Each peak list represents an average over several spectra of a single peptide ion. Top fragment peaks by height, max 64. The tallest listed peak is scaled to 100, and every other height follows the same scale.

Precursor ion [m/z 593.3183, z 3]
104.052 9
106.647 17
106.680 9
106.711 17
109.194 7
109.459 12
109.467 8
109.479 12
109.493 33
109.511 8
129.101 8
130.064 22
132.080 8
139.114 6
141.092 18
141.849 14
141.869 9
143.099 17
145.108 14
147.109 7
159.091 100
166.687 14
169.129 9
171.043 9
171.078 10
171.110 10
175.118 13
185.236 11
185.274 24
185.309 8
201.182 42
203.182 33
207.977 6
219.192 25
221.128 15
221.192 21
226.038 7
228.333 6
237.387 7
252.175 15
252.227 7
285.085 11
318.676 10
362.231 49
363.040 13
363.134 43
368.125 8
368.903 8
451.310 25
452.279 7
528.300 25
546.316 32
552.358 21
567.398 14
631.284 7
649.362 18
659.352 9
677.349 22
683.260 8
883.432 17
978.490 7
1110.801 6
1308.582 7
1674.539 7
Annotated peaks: 451.310 = y(1) +K[+304.2054], 552.358 = y(2) +T, 362.231 = b(1) +[+304.2054]-G, 546.316 = b(3) +PS, 677.349 = b(4) +M, 528.300 = b(3)-H2O, 659.352 = b(4)-H2O, 649.362 = a(4), 104.052 = immonium M, 159.091 = immonium W
Top hit: [+304.2054]-GPSMWDTFTK[+304.2054]
Posterior probability: 99%
Modified residues: an iTRAQ 8-plex tag on the N-terminus and an iTRAQ 8-plex tag on K10; Elemental formula: C67[13C]14H124N18[15N]2O22S; Intensity explained: 30%

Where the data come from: The material is from Arabidopsis thaliana. Ion dissociation was performed by HCD.